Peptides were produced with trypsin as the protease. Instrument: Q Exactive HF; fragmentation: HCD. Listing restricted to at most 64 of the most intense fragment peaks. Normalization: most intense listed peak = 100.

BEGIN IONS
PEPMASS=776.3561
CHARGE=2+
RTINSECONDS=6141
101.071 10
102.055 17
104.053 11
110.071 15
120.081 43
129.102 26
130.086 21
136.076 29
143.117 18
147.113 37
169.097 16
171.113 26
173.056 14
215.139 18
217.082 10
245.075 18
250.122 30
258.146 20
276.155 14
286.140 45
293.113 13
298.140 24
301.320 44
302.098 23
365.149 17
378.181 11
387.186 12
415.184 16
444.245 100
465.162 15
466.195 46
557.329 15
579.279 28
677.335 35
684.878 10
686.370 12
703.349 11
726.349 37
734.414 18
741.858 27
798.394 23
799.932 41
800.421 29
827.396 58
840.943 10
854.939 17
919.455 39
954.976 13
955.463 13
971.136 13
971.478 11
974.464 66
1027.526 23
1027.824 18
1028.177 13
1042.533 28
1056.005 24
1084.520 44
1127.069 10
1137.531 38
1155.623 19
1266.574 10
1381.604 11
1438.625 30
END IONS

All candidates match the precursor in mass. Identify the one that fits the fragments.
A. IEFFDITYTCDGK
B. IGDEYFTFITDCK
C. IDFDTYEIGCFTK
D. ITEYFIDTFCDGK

Answer: B
Matched b and y ions per candidate: 2 for A, 15 for B, 2 for C and 3 for D.

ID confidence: 99%
Fragment ions: 974.464 is y8 | 827.396 is y7 | 466.195 is y4 | 286.140 is b3 | 120.081 is imm. F | 1137.531 is y9 | 147.113 is y1 | 726.349 is y6 | 250.122 is y2 | 1438.625 is y12 | 136.076 is imm. Y | 579.279 is y5 | 171.113 is b2 | 129.102 is y1-18 | 302.098 is internal GDE | 130.086 is y1-17 | 258.146 is a3 | 143.117 is a2 | 245.075 is internal DE | 215.139 is internal IT | 102.055 is imm. E | 365.149 is y3 | 415.184 is b4 | 465.162 is internal GDEY | 173.056 is internal GD | 293.113 is internal EY | 387.186 is a4 | 1381.604 is y11 | 1266.574 is y10 | 217.082 is internal TD